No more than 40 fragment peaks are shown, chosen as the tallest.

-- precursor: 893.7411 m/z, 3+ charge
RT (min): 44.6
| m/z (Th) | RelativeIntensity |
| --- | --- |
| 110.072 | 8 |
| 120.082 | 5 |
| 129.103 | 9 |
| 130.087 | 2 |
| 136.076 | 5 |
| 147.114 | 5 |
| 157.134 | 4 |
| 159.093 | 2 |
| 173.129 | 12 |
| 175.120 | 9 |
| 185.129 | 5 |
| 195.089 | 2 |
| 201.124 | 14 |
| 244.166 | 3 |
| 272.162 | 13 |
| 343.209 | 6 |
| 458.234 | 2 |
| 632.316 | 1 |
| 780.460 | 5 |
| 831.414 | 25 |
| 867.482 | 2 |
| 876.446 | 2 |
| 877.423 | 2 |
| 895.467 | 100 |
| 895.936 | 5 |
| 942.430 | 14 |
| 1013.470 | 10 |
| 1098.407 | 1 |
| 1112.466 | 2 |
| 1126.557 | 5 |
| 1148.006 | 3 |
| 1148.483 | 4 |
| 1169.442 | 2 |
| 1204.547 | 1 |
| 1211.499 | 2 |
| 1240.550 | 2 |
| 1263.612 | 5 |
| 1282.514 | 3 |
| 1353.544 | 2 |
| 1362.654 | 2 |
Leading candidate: SLALADEDEEEDVHLAPNSADDAPR
Est. probability: 99%
Modified residues: none
Chemical formula: C110H171N31O47
Explained intensity: 36%
Cleavages seen: 12 of 24
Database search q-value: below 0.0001
Measured neutral mass: 2678.201 Da
Fragment matches: 201.124 b2; 942.430 y9; 272.162 b3; 173.129 a2; 1013.470 y10; 175.120 y1; 110.072 imm(H); 343.209 y3; 1126.557 y11; 1263.612 y12; 1148.006 y21++; 244.166 a3; 1112.466 y20++; 458.234 y4; 1362.654 y13; 632.316 y12++; 1204.547 y22++

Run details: The proteins underwent trypsin digestion. MS2 fragmentation method: HCD.